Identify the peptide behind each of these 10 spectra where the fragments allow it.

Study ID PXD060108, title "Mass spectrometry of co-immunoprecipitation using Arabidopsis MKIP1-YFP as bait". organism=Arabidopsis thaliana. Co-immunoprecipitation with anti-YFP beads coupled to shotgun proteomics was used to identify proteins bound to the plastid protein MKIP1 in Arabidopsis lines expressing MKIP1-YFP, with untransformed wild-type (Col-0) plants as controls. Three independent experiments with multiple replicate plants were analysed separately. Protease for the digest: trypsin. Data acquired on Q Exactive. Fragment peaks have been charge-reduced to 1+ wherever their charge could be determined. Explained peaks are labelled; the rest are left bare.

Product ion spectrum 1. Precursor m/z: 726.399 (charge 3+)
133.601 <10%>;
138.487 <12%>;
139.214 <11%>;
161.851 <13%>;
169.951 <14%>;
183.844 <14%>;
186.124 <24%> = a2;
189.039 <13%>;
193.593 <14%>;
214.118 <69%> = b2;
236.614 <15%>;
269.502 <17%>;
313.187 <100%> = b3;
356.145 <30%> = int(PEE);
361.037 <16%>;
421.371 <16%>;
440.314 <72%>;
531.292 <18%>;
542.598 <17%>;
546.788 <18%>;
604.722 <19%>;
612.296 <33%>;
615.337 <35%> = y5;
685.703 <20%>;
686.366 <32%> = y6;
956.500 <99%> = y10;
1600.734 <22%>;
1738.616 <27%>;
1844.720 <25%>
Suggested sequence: NVVLPTGGDAIIAGAAAAPEEIK
Assignment confidence: 60%
Other possibilities: none of these [40%]

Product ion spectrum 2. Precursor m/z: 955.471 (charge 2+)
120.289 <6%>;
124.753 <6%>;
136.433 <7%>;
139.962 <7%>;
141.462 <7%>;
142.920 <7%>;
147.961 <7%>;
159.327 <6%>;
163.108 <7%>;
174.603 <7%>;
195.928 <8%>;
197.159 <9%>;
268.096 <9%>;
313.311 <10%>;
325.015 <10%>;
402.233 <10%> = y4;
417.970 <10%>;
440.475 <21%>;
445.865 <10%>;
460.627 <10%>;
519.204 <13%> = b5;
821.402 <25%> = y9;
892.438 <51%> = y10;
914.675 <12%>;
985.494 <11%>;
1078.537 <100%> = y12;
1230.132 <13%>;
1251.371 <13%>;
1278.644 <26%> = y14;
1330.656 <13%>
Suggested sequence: TSSNELSISVAGSTSSPASK
Assignment confidence: 90%
Modified residues: none
Molecular formula: C77H132N22O34
Bonds covered: 6 of 19

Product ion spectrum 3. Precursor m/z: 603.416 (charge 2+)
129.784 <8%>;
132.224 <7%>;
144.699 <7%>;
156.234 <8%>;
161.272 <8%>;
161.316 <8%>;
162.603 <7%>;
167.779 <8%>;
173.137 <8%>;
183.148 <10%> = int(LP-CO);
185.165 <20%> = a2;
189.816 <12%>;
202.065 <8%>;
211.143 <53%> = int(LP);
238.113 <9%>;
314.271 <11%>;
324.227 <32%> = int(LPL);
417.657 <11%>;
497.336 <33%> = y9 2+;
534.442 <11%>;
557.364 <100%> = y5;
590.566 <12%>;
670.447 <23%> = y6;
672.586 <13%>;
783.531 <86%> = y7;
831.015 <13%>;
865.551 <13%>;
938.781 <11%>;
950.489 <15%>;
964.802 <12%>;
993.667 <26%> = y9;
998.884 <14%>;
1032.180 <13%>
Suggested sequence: VLPLIIPILSK
Assignment confidence: 90%
Modified residues: none
Molecular formula: C60H108N12O13
Bonds covered: 4 of 10

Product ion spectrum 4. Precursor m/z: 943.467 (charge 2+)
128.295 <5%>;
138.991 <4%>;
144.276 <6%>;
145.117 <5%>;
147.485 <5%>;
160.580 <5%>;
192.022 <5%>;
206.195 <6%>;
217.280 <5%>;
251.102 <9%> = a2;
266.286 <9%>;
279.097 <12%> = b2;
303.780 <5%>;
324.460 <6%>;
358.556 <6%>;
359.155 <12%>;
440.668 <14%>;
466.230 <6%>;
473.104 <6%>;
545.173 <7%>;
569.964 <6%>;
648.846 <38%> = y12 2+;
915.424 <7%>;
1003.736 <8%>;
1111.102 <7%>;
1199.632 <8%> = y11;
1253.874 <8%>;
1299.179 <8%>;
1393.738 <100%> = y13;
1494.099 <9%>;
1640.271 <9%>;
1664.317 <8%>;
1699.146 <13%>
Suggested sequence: DYVDPPPAPLLDM[Oxidation]GELK
Assignment confidence: 90%
Modified residues: oxidation on M13
Molecular formula: C85H132N18O28S
Bonds covered: 4 of 16

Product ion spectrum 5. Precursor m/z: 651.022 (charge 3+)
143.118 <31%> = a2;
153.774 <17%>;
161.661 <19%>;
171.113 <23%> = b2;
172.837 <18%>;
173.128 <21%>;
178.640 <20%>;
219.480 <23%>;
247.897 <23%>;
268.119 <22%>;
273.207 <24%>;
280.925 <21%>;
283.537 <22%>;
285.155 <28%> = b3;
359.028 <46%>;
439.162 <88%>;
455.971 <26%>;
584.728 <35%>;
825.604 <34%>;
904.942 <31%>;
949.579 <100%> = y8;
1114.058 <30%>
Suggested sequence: GLNVSLSTDDPLQIHLTK
Assignment confidence: 60%
Other possibilities: none of these [40%]

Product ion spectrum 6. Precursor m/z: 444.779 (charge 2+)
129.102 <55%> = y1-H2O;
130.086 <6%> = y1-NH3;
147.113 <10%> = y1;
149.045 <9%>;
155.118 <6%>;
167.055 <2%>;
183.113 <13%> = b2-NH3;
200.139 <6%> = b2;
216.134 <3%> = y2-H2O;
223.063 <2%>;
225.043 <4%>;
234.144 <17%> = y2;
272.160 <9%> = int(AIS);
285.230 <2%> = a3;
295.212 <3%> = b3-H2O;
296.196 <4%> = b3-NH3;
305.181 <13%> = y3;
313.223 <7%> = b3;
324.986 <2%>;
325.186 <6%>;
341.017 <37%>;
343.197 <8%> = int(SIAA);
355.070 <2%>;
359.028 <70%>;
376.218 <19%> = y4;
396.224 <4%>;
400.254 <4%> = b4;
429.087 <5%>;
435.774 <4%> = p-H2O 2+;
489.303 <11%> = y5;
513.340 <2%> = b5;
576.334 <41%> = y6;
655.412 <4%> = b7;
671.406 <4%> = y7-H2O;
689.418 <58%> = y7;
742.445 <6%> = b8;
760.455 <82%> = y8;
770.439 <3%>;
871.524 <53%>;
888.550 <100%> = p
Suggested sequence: KAISIAASK
Assignment confidence: 99%
Modified residues: none
Molecular formula: C39H73N11O12
Bonds covered: 8 of 8

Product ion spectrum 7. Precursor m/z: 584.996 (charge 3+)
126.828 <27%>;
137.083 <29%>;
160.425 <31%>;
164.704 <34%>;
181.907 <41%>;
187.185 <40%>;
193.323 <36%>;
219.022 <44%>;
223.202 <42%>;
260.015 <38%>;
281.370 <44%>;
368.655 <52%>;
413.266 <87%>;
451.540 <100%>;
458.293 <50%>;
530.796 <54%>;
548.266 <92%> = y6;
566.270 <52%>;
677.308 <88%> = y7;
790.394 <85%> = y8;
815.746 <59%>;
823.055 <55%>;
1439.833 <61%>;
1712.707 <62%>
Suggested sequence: IQLLDLPGIIEGASEGK
Assignment confidence: 60%
Other possibilities: none of these [40%]

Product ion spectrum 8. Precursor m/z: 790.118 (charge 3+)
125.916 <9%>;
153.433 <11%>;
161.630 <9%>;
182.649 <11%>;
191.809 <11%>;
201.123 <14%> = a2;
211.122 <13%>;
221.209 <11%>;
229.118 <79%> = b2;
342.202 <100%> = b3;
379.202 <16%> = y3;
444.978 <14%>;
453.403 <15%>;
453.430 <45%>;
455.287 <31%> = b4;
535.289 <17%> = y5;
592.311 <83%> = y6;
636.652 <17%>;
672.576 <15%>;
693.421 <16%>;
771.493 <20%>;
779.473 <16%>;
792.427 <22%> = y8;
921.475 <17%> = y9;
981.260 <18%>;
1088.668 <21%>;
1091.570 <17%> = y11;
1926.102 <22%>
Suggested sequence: DILLLDVAPLTLGIETVGGVMTK
Assignment confidence: 90%
Modified residues: none
Molecular formula: C107H186N24O33S
Bonds covered: 9 of 22

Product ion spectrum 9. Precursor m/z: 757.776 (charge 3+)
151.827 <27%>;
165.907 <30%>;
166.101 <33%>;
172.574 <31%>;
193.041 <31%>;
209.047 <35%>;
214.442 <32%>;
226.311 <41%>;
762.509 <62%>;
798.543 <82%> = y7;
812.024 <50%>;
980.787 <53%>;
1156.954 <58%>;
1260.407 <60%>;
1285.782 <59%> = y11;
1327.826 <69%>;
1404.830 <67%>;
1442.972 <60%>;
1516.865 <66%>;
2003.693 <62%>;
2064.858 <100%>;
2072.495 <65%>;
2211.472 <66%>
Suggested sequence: LAMLAGGTGITPVYQIIQAILK
Assignment confidence: 60%
Other possibilities: none of these [40%]

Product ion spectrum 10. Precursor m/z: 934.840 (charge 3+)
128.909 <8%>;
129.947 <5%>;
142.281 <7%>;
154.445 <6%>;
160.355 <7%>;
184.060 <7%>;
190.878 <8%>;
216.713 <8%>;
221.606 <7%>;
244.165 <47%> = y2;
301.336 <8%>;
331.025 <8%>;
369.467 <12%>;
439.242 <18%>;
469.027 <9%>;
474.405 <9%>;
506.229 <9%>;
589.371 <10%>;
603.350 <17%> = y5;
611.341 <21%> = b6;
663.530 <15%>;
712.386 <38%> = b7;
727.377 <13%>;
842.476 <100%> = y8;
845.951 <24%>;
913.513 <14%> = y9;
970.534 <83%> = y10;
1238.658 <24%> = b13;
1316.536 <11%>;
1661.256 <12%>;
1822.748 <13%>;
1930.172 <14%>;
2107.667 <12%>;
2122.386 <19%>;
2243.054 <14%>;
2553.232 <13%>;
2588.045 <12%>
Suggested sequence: LAEPTVTPVGTTAPAAAAAAAGAPAAPYVPK
Assignment confidence: 90%
Modified residues: none
Molecular formula: C127H204N32O39
Bonds covered: 8 of 30